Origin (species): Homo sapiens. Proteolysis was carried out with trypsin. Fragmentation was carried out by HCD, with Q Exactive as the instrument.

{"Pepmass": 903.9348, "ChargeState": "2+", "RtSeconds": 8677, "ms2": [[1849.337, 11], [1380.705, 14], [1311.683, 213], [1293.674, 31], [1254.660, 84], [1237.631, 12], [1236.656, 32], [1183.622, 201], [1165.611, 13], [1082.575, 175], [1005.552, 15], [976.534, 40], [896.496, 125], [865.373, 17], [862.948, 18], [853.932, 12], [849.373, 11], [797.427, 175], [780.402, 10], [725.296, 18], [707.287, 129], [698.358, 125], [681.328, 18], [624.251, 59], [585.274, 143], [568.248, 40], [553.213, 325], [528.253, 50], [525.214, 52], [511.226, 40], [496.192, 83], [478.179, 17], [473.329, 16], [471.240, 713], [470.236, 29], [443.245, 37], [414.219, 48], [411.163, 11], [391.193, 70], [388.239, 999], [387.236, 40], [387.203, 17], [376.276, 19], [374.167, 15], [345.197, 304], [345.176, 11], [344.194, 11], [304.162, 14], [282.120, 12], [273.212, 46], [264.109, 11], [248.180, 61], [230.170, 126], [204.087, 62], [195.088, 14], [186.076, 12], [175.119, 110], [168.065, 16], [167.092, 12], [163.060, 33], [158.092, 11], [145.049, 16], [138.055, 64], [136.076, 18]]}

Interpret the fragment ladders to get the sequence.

With a charge of 2+, the precursor at m/z 903.9348 amounts to 1805.855 Da as a neutral molecule.

y-ion series, C-terminus onward, starting at 19.018 (water plus a proton):
y1 175.119: +156.101 = R
y2 304.162: +129.043 = E
y3 391.193: +87.031 = S
y4 528.253: +137.060 = H
y5 585.274: +57.021 = G
y6 698.358: +113.084 = L/I
y7 797.427: +99.069 = V
y8 896.496: +99.069 = V
y9 1082.575: +186.079 = W
y10 1183.622: +101.047 = T
y11 1254.660: +71.038 = A
y12 1311.683: +57.023 = G
Mass difference, last y ion to MH+: 495.18 = unidentified residues

b fragments, read from the N-terminus, starting with one proton (1.007):
b1 345.197: +344.190 = D with the terminal +229.16
b2 496.192: +150.995 = C(+47.98)
b3 553.213: +57.021 = G
b4 624.251: +71.038 = A
b5 725.296: +101.045 = T

Peptide match [+229.1629]-DC[+47.9847]GATWVVLGHSER; calc. mass 1805.857 Da. The ladders do not distinguish L from I.

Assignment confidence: 0.90
Fragment matches:
| m/z | ion |
|---|---|
| 158.092 | y1-NH3 |
| 167.092 | int. GH-CO |
| 175.119 | y1 |
| 195.088 | int. GH |
| 230.170 | cleaved tag |
| 264.109 | int. GHS-H2O |
| 282.120 | int. GHS |
| 304.162 | y2 |
| 345.197 | b1 |
| 374.167 | y3-NH3 |
| 387.203 | int. TWV |
| 391.193 | y3 |
| 411.163 | int. GHSE |
| 478.179 | b2-H2O |
| 496.192 | b2 |
| 511.226 | y4-NH3 |
| 525.214 | a3 |
| 528.253 | y4 |
| 553.213 | b3 |
| 568.248 | y5-NH3 |
| 585.274 | y5 |
| 624.251 | b4 |
| 681.328 | y6-NH3 |
| 698.358 | y6 |
| 707.287 | b5-H2O |
| 725.296 | b5 |
| 780.402 | y7-NH3 |
| 797.427 | y7 |
| 896.496 | y8 |
| 1082.575 | y9 |
| 1165.611 | y10-H2O |
| 1183.622 | y10 |
| 1236.656 | y11-H2O |
| 1237.631 | y11-NH3 |
| 1254.660 | y11 |
| 1293.674 | y12-H2O |
| 1311.683 | y12 |